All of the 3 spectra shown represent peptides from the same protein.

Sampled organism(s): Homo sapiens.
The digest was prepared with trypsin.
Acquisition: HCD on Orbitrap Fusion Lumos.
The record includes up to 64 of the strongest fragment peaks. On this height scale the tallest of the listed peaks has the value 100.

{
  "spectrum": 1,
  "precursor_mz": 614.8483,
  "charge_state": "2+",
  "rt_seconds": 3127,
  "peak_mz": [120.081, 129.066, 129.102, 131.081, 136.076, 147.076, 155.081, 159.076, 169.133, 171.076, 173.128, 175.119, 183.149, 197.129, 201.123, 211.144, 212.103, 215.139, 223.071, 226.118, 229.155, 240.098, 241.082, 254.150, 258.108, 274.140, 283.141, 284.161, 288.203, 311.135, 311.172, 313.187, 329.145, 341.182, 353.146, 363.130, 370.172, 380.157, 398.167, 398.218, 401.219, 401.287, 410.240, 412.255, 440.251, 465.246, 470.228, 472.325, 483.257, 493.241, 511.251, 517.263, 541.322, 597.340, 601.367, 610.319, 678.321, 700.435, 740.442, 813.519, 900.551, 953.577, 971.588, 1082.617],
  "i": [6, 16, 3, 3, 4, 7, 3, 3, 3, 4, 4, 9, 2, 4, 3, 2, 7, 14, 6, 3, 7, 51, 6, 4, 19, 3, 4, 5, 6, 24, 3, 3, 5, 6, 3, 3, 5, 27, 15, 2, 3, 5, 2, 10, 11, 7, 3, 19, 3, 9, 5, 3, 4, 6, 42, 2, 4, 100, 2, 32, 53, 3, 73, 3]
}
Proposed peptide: EQASIVEALLR
Confidence: very strong, 99%
Alternative assignments: none found
Matched peaks:
131.081	internal-AS-28
159.076	internal-AS
173.128	internal-SI-28
175.119	y1
201.123	internal-SI
240.098	b2-18
241.082	b2-17
258.108	b2
288.203	y2
311.135	b3-18
329.145	b3
398.167	b4-18
401.287	y3
472.325	y4
511.251	b5-18
541.322	y10-18^2+
601.367	y5
610.319	b6-18
700.435	y6
813.519	y7
900.551	y8
953.577	y9-18
971.588	y9
1082.617	y10-17

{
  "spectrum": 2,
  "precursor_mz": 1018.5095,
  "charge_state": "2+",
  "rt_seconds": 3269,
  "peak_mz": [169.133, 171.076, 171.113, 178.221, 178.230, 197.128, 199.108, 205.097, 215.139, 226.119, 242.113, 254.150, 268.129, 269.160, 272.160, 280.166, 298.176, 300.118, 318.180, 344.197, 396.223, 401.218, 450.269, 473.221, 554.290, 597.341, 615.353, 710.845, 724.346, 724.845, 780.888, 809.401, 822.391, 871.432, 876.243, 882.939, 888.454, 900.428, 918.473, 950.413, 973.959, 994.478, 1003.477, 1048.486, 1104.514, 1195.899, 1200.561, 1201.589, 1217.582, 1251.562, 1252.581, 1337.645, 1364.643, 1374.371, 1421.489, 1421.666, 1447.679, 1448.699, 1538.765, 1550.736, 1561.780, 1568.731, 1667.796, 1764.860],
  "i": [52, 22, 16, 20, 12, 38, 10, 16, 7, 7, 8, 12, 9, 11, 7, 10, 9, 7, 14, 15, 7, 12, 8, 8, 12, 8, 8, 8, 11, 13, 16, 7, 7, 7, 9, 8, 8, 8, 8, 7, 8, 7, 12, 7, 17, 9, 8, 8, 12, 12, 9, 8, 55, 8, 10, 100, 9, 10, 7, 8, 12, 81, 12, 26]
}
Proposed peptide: GLTPVFGPYTRPSESELW
Confidence: very strong, 99%
Alternative assignments: none found
Matched peaks:
169.133	internal-PV-28
171.113	b2
197.128	internal-PV
199.108	internal-TP
205.097	y1
215.139	internal-LT
254.150	b3-18
272.160	b3
280.166	internal-TPV-18
298.176	internal-TPV
318.180	y2
344.197	internal-PVF
401.218	internal-PVFG
450.269	b5-18
597.341	b6-18
615.353	b6
882.939	y15^2+
1003.477	y8
1364.643	y11
1421.666	y12
1550.736	y13-18
1568.731	y13
1667.796	y14
1764.860	y15

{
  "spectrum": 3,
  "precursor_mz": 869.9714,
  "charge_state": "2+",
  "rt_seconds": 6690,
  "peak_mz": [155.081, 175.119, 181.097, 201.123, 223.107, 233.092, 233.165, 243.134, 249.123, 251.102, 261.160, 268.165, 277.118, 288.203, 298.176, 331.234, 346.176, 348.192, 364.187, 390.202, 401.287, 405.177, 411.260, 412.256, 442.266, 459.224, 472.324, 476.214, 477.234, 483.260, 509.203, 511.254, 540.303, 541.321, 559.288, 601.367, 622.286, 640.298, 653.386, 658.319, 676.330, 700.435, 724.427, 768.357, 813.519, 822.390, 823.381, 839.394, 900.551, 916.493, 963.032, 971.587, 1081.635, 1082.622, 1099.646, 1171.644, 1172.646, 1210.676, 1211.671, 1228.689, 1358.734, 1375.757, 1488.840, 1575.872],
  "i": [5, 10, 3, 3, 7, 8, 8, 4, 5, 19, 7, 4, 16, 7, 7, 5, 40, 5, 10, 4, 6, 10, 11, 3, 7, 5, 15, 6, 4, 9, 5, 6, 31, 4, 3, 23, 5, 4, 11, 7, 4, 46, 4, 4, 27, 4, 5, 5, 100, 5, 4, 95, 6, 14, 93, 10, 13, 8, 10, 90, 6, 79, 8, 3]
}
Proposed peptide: YSIFEQASIVEALLR
Confidence: very strong, 99%
Alternative assignments: none found
Matched peaks:
175.119	y1
201.123	internal-SI
223.107	a2
233.092	b2-18
233.165	internal-IF-28
249.123	internal-FE-28
251.102	b2
261.160	internal-IF
277.118	internal-FE
288.203	y2
346.176	b3-18
348.192	internal-SIF
364.187	b3
390.202	internal-IFE
401.287	y3
405.177	internal-FEQ
442.266	y8-17^2+
472.324	y4
476.214	internal-FEQA
477.234	internal-SIFE
483.260	a4
511.254	b4
541.321	y10-18^2+
601.367	y5
622.286	b5-18
640.298	b5
700.435	y6
768.357	b6
813.519	y7
839.394	b7
900.551	y8
971.587	y9
1081.635	y10-18
1082.622	y10-17
1099.646	y10
1210.676	y11-18
1211.671	y11-17
1228.689	y11
1358.734	y12-17
1375.757	y12
1488.840	y13
1575.872	y14

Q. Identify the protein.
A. Mesoderm-specific transcript homolog protein (MEST, Q5EB52).

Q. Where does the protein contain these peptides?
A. YSIFEQASIVEALLR (118-132), EQASIVEALLR (122-132), GLTPVFGPYTRPSESELW (216-233).

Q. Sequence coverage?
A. 33 of 335 residues, which is 10%.